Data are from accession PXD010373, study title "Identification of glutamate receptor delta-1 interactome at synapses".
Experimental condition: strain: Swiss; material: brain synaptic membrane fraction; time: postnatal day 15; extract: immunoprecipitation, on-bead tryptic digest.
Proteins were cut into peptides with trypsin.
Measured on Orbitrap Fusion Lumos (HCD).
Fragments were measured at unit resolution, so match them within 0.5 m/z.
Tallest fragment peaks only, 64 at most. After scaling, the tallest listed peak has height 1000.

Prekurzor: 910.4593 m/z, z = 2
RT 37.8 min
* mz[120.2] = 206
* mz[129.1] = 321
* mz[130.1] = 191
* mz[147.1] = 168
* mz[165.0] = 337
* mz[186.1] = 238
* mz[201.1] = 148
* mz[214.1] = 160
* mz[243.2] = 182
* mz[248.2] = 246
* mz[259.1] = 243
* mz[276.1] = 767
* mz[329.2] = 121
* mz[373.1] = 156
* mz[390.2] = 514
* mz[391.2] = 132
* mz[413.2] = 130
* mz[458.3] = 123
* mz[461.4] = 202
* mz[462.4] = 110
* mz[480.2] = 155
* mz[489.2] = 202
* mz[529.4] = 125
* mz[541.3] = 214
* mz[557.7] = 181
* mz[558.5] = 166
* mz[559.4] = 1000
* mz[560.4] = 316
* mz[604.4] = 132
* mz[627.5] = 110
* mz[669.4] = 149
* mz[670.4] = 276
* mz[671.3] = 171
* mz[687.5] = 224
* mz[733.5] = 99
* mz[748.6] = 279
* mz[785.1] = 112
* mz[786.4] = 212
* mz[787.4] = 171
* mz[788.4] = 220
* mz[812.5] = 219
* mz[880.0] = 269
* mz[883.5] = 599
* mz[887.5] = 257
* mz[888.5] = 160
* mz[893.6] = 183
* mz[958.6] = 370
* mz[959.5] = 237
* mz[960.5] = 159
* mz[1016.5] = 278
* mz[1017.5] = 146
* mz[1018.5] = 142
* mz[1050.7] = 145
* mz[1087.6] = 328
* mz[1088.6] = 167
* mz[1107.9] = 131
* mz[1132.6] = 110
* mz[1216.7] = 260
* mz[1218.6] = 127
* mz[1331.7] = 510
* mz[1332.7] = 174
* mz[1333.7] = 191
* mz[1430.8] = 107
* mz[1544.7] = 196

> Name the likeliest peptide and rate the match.
FQNVDEAETVQPTLTK
Estimated confidence: 99%

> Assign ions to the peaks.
{"129.1": "y1-H2O", "147.1": "y1", "248.2": "y2", "259.1": "b2-NH3", "276.1": "b2", "373.1": "b3-NH3", "390.2": "b3", "391.2": "b3 13C", "489.2": "b4", "541.3": "y5-H2O", "559.4": "y5", "560.4": "y5 13C", "604.4": "b5", "669.4": "y6-H2O", "670.4": "y6-NH3", "687.5": "y6", "733.5": "b6", "786.4": "b7-H2O", "887.5": "y8", "888.5": "y8 13C", "1016.5": "y9", "1017.5": "y9 13C", "1087.6": "y10", "1088.6": "y10 13C", "1216.7": "y11", "1331.7": "y12", "1332.7": "y12 13C", "1430.8": "y13", "1544.7": "y14"}

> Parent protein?
Protein fantom (Rpgrip1l, Q8CG73), residues 180 to 195.

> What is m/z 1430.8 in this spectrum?
Peak m/z 1430.8 -> y13: the last 13 residues (VDEAETVQPTLTK), charge 1+.